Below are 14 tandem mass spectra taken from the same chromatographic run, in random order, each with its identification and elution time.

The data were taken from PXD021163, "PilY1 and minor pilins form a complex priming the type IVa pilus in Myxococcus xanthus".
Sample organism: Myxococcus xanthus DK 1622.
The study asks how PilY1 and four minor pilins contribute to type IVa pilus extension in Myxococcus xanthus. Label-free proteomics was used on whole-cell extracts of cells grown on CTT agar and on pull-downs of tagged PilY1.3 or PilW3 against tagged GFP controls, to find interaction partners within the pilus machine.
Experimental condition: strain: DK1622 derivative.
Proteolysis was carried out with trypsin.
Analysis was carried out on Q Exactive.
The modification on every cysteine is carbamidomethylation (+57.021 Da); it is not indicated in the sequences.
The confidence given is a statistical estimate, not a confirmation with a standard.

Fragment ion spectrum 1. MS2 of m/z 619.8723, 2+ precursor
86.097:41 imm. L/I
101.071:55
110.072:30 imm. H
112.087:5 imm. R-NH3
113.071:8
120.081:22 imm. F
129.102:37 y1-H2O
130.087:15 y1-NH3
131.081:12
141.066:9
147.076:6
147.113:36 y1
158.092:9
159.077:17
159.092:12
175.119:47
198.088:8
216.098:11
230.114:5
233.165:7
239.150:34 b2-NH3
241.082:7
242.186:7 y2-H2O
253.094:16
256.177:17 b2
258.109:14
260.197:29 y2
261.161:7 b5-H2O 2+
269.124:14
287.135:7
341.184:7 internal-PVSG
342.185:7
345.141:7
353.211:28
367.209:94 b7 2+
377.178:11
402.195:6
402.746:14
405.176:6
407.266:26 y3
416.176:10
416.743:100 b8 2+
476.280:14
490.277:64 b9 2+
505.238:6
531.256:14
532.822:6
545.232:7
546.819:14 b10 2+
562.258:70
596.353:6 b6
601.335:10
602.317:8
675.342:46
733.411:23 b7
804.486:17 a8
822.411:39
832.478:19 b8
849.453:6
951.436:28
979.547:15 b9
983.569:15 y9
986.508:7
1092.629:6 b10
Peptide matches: {"VRPVSGHVFLK": "very strong, 99%"}
Apparently also in the isolation window: ASQEFLGQSDR/2 at m/z 619.29, with b2 (159.077), y1 (175.119), b3 (287.135), y3 (377.178), b4 (416.176), y4 (505.238), y5 (562.258), y6 (675.342), y7 (822.411)
RT (min): 26.4

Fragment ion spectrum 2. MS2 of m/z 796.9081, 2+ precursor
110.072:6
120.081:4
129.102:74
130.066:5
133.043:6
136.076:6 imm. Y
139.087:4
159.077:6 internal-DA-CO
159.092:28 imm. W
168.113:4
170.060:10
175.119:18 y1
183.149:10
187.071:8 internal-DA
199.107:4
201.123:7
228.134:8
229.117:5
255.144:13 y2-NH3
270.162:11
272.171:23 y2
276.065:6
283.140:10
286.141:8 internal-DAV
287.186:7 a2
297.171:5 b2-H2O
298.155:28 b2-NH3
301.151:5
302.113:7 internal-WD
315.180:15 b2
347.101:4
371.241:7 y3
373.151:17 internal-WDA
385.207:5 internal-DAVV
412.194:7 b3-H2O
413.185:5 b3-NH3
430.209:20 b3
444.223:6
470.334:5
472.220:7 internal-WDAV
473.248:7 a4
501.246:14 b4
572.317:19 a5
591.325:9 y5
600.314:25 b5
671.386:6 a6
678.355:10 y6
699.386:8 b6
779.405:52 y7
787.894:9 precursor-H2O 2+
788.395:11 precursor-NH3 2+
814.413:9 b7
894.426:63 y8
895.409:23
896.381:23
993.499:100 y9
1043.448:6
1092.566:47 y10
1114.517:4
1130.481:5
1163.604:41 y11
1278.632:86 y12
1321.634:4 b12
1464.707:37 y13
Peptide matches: {"KWDAVVDTSGYVPR": "very strong, 99%"}
RT (min): 52.5

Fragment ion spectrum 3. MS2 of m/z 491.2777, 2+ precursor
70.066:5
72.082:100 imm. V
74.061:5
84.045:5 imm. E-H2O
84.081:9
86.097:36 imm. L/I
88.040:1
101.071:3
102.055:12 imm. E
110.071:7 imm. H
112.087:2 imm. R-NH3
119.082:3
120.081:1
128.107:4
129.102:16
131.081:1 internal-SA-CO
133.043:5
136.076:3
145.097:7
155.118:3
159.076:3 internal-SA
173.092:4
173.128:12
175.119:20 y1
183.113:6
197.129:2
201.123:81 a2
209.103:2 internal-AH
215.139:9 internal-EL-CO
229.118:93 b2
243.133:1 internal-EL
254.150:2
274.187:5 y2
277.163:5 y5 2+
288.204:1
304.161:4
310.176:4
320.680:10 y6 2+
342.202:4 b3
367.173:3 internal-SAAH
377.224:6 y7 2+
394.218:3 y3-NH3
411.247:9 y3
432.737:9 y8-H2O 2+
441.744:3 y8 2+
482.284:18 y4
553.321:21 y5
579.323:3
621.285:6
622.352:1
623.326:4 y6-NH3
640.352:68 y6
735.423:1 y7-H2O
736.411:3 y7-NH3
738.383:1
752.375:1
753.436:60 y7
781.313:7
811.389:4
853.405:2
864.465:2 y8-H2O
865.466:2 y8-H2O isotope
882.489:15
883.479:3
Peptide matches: {"VELSAAHVR": "very strong, 99%"}
RT (min): 19.8

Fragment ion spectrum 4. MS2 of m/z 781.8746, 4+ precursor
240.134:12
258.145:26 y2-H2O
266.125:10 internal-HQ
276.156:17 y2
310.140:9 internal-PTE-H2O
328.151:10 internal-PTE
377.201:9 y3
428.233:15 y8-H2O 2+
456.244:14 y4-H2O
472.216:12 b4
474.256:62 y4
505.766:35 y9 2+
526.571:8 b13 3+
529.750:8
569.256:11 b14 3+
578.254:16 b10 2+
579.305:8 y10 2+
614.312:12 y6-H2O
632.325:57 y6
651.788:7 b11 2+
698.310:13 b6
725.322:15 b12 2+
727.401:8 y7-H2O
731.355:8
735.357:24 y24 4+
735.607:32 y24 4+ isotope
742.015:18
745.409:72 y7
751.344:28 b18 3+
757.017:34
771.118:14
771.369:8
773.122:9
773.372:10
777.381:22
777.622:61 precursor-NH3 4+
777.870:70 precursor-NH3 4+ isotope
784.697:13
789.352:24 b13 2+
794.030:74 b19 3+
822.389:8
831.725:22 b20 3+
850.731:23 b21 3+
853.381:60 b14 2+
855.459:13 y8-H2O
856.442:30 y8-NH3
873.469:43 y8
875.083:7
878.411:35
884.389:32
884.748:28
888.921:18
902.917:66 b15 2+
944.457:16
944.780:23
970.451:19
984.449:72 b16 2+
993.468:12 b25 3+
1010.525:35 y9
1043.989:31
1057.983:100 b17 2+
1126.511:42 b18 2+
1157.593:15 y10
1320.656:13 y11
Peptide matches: {"GEERPEADRDFFQQVYFHQLGTPTEK": "very strong, 99%"}
RT (min): 66.6

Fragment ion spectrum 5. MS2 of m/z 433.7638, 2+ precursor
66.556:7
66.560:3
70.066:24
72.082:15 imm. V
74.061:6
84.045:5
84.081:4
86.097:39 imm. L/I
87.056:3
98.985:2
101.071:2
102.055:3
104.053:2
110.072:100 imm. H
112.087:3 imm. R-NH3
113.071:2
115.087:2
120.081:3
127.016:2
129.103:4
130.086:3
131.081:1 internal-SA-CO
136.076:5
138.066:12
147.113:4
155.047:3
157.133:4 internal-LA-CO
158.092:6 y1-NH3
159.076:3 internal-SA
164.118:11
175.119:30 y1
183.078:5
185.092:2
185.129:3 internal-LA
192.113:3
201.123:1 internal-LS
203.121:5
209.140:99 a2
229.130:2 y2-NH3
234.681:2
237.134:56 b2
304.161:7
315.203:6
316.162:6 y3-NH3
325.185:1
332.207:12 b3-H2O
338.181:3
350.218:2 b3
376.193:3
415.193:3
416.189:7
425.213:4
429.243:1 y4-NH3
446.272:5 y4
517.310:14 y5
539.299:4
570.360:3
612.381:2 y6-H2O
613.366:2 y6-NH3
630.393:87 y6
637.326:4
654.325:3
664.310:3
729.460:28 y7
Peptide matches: {"HVLALSAR": "very strong, 99%"}
RT (min): 21.3

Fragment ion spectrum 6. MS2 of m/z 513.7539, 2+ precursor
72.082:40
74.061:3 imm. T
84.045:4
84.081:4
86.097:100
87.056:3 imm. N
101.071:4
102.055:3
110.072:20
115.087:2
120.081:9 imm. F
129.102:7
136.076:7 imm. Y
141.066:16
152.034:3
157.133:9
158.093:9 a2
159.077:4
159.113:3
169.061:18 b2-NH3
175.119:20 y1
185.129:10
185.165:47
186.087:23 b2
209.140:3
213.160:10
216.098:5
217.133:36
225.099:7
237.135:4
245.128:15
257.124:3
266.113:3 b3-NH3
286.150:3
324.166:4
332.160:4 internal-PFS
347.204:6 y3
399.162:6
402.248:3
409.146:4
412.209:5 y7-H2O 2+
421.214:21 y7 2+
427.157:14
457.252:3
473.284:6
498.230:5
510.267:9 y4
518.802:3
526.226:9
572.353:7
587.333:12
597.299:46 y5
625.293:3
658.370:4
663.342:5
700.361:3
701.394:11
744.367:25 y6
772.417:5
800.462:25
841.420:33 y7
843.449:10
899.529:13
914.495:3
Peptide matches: {"ANPFSYATR": "very strong, 99%"}
Apparently also in the isolation window: LVSDSHVVEVAVQR/3 at m/z 513.28, with b2 (213.160), y3 (402.248), y4 (473.284), y5 (572.353), y6 (701.394), y7 (800.462), y8 (899.529)
RT (min): 38.7

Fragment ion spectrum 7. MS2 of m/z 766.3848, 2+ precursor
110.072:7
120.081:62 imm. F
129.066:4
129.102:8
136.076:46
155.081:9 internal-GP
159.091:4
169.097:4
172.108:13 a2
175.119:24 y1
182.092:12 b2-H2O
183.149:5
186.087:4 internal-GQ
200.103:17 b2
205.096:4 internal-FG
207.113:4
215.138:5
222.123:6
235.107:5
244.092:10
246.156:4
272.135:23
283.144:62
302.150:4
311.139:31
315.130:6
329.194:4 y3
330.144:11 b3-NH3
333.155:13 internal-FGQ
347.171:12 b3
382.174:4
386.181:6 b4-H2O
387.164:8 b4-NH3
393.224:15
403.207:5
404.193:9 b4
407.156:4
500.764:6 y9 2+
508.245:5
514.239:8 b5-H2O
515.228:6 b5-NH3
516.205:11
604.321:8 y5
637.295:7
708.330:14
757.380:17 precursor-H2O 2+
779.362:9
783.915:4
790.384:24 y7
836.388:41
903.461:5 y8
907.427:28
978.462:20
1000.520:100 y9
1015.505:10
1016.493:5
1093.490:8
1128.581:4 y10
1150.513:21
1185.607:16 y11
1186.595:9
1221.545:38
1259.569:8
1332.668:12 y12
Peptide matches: {"QAFGQPIGEFQGPR": "very strong, 99%"}
RT (min): 54.8

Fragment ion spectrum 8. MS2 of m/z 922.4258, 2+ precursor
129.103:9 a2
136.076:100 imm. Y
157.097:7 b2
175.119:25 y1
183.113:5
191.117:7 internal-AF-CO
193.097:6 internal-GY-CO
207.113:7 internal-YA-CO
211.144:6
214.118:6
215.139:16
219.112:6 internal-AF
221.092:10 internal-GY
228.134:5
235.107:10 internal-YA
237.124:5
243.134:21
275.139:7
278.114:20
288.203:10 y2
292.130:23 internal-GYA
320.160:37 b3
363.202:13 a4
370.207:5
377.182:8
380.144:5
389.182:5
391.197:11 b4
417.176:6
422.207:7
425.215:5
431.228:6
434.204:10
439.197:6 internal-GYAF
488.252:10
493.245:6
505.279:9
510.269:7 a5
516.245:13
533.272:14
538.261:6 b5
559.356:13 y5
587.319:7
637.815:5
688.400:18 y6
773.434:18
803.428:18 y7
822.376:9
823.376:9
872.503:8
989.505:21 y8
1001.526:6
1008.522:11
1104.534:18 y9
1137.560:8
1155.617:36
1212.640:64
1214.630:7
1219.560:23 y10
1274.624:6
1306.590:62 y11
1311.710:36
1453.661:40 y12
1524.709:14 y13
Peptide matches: {"VGYAFSDDWDESALLR": "very strong, 99%"}
Apparently also in the isolation window: GVYNVVGPGEVPLSAVMR/2 at m/z 922.49, with b4 (434.204), b5 (533.272), y7 (773.434), y8 (872.503), y11 (1155.617), y12 (1212.640), y13 (1311.710)
RT (min): 85.7

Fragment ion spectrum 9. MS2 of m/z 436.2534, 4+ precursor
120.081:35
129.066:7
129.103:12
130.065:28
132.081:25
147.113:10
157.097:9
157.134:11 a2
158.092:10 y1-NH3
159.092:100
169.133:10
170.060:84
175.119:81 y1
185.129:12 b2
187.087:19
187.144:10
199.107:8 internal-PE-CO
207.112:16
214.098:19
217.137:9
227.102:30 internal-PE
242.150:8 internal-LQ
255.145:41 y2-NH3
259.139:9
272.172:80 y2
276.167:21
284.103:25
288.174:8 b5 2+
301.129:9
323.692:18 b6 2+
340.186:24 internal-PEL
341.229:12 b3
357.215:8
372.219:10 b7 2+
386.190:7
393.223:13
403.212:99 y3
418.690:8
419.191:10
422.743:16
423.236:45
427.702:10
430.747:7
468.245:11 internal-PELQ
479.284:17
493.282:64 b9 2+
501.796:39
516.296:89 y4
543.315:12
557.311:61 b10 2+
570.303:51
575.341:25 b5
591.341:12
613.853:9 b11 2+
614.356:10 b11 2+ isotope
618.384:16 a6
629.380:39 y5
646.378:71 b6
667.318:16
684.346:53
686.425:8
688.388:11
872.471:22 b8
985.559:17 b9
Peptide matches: {"ALRPHAPELQLLMPR": "very strong, 99%"}
RT (min): 64.5

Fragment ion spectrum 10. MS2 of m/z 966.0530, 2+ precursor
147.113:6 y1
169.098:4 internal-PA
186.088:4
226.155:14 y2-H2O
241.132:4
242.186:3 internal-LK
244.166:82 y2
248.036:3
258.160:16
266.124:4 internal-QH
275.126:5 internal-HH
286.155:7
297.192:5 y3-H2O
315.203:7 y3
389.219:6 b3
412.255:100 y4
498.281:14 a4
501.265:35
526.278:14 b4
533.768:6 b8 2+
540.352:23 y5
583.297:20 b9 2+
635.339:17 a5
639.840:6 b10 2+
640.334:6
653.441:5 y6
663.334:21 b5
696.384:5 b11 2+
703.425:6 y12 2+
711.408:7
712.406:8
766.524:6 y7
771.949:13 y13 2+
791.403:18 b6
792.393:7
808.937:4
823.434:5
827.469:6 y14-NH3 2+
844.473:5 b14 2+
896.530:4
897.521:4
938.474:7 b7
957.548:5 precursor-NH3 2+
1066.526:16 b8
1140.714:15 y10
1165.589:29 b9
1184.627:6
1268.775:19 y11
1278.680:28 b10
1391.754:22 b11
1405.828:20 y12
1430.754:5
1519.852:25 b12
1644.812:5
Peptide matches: {"LFQHHQFQVILKPAPK": "very strong, 99%"}
RT (min): 43.3

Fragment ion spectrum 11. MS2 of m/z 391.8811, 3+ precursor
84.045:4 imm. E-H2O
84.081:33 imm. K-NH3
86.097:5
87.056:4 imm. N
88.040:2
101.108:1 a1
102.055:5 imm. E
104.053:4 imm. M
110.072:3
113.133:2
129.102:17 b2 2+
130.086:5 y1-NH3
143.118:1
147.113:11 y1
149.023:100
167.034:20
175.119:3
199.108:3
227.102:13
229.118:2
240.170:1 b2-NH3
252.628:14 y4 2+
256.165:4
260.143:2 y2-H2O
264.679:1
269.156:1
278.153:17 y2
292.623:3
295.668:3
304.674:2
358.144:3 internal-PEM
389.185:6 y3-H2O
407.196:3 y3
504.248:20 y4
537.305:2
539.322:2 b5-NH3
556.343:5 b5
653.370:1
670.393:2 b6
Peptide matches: {"KKVEANPEMK": "very strong, 99%"}
RT (min): 5.6

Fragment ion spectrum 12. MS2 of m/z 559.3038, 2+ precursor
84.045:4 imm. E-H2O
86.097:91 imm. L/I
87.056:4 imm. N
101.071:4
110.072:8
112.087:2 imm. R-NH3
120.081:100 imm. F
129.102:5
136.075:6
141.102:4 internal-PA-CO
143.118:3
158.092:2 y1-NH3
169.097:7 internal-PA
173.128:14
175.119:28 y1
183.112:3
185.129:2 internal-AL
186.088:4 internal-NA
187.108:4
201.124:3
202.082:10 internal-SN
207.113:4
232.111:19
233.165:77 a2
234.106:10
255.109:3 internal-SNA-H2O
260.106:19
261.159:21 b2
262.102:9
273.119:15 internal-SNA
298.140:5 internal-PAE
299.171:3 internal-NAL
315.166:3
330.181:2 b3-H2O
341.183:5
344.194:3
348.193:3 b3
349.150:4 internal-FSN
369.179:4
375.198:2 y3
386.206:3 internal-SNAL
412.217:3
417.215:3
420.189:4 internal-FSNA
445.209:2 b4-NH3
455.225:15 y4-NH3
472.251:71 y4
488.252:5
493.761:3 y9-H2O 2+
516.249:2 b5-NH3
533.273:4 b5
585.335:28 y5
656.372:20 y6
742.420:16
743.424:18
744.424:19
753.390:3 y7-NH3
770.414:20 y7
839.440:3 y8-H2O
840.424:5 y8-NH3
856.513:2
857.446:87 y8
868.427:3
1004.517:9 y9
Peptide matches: {"LFSNALPAER": "very strong, 99%"}
RT (min): 45.0

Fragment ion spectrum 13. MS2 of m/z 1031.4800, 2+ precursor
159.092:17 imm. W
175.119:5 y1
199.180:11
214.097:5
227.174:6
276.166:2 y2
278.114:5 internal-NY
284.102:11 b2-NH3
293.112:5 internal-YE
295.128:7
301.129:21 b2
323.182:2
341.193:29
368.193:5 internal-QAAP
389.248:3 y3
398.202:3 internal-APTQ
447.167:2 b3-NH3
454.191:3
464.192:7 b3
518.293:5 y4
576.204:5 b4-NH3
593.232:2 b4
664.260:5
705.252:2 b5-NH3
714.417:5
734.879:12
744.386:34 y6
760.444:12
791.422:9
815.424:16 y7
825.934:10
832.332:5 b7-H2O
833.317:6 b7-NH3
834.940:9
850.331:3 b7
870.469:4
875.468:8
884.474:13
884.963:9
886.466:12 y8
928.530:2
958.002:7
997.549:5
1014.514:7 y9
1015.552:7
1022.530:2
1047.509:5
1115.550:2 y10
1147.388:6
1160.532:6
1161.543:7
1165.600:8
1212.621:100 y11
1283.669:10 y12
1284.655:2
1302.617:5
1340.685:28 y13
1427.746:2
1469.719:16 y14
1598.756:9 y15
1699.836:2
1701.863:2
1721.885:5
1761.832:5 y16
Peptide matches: {"WNYEEGAPTQAAPEELTR": "very strong, 99%"}
RT (min): 54.4

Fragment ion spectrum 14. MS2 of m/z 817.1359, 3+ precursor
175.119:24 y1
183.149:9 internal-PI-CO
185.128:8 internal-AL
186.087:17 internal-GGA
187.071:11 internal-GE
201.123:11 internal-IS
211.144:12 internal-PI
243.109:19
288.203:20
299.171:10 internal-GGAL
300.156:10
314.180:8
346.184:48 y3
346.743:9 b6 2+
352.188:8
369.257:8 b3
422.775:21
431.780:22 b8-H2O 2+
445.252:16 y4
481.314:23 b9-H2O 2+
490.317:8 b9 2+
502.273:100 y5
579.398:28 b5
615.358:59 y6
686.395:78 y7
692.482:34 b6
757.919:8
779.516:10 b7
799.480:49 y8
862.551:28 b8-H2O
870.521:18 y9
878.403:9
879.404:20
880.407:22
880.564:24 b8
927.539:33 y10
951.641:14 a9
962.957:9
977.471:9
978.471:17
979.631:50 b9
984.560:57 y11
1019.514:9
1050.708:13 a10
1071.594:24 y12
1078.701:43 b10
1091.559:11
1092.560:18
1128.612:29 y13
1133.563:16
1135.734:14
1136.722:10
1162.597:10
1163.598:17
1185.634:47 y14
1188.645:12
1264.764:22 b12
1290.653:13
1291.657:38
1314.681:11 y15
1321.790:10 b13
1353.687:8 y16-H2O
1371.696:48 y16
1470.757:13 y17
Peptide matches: {"LRVPIISTVVGEGGSGGALAIGVGNR": "very strong, 99%"}
RT (min): 90.0